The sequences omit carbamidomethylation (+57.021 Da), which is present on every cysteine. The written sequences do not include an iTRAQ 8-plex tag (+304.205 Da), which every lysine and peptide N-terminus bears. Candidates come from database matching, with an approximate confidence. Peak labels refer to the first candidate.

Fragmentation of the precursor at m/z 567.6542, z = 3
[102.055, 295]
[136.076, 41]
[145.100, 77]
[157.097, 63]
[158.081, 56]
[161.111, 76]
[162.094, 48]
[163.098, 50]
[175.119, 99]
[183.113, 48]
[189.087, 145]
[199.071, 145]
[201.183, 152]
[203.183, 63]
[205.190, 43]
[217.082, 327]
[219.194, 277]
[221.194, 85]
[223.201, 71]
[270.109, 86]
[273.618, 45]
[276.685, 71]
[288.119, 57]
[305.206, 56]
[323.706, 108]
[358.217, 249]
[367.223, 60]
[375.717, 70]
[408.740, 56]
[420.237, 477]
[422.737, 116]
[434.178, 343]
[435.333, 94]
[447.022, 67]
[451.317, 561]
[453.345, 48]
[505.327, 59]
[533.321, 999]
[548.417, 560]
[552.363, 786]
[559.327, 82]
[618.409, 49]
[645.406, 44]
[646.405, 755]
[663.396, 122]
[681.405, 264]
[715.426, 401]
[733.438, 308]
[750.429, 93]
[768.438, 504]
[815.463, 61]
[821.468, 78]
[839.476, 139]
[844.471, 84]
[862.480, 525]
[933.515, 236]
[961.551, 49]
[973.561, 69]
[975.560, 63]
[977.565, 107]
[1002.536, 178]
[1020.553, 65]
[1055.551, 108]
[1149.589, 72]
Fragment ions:
imm(E) 102.055
int SE-CO 189.087
int SE-H2O 199.071
int SE 217.082
int SEA-H2O 270.109
y2++ 276.685
int SEA 288.119
y4-H2O++ 375.717
b1 420.237
y1 451.317
a2 505.327
b2 533.321
y2 552.363
a3 618.409
b3 646.405
y3-H2O 663.396
y3 681.405
b4-H2O 715.426
b4 733.438
y4-H2O 750.429
y4 768.438
y5-H2O 821.468
y5 839.476
b5-H2O 844.471
b5 862.480
b6 933.515
b7-H2O 1002.536
b7 1020.553
y7 1055.551
b8 1149.589
Possible identities:
  DLISEASETK (confidence 0.99)
Chemical formula: C59[13C]14H125N17[15N]2O26; Calculated mass: 1699.9454 Da; Backbone bonds with an ion: 9 of 9; Measured neutral mass: 1699.941 Da; Residues the ladder does not order: none

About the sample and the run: This one is from Phaeodactylum tricornutum. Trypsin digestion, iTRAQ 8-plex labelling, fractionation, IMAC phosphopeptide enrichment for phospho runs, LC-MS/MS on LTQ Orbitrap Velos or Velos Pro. Sample details: material: cells; fraction: fraction 4. Spectrometer: LTQ Orbitrap Velos.